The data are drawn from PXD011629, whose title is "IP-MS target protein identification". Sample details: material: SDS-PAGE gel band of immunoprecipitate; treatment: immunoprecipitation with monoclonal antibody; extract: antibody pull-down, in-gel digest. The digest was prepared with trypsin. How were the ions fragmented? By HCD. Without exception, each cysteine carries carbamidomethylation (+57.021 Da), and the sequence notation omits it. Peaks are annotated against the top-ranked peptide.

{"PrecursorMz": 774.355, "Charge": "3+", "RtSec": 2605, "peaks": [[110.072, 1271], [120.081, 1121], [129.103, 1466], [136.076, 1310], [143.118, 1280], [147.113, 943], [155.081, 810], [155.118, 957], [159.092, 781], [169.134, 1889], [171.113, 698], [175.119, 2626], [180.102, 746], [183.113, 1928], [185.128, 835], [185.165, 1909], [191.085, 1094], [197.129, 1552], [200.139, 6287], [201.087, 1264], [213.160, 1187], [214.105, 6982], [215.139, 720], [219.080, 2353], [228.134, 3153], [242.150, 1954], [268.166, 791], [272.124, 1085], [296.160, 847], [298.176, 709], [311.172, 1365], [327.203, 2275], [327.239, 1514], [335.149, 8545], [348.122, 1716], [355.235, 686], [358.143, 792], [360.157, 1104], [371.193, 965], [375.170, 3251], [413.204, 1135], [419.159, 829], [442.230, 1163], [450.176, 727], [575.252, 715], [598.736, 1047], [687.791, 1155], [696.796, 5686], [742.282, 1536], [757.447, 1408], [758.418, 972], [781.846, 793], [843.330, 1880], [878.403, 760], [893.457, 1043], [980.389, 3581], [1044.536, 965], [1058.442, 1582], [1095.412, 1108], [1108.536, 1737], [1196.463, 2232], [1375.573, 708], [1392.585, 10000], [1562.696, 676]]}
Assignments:
  175.119 y1
  335.149 y2
  450.176 y3
  742.282 y5
  843.330 y6
  980.389 y7
  1095.412 y8
  1196.463 y9
  598.736 y9^2
  1392.585 y11
  696.796 y11^2
  1562.696 y13
  781.846 y13^2
  228.134 b2
  375.170 b3
  575.252 b5
  687.791 y11-H2O^2
  311.172 b3-CH4SO
  358.143 b3-NH3
  200.139 a2
  143.118 internal-LG-CO
  169.134 internal-PV-CO
  171.113 internal-LG
  185.128 internal-AL
  191.085 internal-M[Oxidation]A-CO
  197.129 internal-PV
  201.087 internal-AE
  219.080 internal-M[Oxidation]A
  242.150 internal-ALG
  268.166 internal-GIP
  272.124 internal-AEA
  298.176 internal-PVT
  348.122 internal-M[Oxidation]AE
  355.235 internal-ALGI
  371.193 internal-EALG
  413.204 internal-PVTD
  419.159 internal-M[Oxidation]AEA
  110.072 H immonium
  136.076 Y immonium
Top candidate: NLM[Oxidation]AEALGIPVTDHTYEDCR - 99%
Mods: oxidation on M3
Calculated mass: 2320.0464 Da
Share of listed intensity explained: 69%
Bonds covered: 13 of 19
Protein: Lysophosphatidylcholine acyltransferase 2 (LPCAT2, Q7L5N7)
Location: 308-327